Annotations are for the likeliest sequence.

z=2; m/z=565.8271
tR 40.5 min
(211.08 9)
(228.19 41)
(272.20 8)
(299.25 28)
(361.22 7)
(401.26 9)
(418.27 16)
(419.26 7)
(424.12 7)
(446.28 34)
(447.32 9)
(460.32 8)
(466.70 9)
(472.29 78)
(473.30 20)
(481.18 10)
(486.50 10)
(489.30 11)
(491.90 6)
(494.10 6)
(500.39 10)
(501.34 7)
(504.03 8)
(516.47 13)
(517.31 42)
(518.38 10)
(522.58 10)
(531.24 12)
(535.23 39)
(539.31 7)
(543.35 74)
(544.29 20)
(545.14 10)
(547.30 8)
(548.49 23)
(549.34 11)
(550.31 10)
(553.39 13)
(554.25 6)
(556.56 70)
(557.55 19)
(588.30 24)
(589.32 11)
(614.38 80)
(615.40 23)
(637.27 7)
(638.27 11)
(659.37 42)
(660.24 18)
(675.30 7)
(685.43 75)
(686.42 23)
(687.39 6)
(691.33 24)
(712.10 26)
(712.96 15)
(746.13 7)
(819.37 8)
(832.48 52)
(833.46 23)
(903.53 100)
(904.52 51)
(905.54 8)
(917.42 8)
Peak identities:
mz,ion
211.08,b2-17
228.19,b2
272.20,y5^2
299.25,b3
418.27,a4
446.28,b4
447.32,b4+i
472.29,y4
473.30,y4+i
489.30,a5
516.47,y10^2
517.31,b5
518.38,b5+i
543.35,y5
544.29,y5+i
556.56,prec-18^2
588.30,b6
589.32,b6+i
614.38,y6
615.40,y6+i
659.37,b7
660.24,b7+i
685.43,y7
686.42,y7+i
832.48,y8
833.46,y8+i
903.53,y9
904.52,y9+i
Leading candidate: VQAFAAAPVTR
Confidence: very high
Chemical formula: C51H83N15O14
Bonds covered: 7 of 10
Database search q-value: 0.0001
Residues whose order the peaks leave open: P8-R11

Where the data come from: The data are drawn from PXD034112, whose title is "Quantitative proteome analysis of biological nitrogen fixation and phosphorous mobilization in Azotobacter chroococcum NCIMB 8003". Experimental condition: organism: Azotobacter chroococcum; strain: NCIMB 8003; material: cells. Protein cleavage by trypsin. Note that the data were acquired on Orbitrap Fusion with CID fragmentation. Fragment m/z values are accurate only to about 0.5.